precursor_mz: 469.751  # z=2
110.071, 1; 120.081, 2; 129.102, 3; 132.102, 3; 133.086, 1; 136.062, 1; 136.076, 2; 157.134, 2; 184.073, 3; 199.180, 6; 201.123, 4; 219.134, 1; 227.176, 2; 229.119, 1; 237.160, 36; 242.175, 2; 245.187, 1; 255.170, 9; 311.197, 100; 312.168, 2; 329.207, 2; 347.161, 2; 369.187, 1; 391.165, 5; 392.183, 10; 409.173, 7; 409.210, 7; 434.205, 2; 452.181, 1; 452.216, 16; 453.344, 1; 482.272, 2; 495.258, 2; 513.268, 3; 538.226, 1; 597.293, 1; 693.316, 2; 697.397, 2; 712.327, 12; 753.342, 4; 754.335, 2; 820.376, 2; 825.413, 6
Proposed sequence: ILDDIGHGV, probable, 90%
Intensity explained: 12%; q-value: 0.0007; Species: Homo sapiens; Measured neutral mass: 937.487 Da; Residues whose order the peaks leave open: H7-V9
Explained peaks: 312.168: y3, 369.187: y4, 482.272: y5, 597.293: y6, 712.327: y7, 825.413: y8, 227.176: b2, 199.180: a2, 110.071: H immonium

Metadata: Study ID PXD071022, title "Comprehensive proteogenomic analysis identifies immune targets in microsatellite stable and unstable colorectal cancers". Sample organism: Homo sapiens. Recorded for this sample: material: primary tumor tissue (colon); clinical group: colorectal adenocarcinoma; extract: HLA class I peptides (W6/32 immunoprecipitation). The spectra come from peptides that were not subjected to protease digestion. MS instrument: Orbitrap Ascend.